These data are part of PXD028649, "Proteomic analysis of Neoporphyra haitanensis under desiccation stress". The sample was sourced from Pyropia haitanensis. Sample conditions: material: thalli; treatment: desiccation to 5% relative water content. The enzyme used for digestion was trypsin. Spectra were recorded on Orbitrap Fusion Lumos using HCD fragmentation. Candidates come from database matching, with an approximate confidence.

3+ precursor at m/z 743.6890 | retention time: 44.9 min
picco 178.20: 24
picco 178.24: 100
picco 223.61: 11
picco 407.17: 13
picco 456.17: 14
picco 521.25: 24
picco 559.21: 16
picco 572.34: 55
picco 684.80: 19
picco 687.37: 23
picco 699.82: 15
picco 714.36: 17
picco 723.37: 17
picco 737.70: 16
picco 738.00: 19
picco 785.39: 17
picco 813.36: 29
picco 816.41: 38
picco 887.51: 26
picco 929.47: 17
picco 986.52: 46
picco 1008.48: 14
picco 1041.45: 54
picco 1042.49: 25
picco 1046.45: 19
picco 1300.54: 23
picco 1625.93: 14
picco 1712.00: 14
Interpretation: IGHFDNEIDMAGLEDPASGIK
Estimated probability: 90%
Alternative assignments: none
Calculated mass: 2228.0419 Da | Error: +1.4 ppm | Cleavages seen: 5 of 20 | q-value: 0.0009 | Termini: one end was not made by the enzyme
Ions assigned: y6 = 572.34 | y7 = 687.37 | y8 = 816.41 | y10 = 986.52 | b7 = 813.36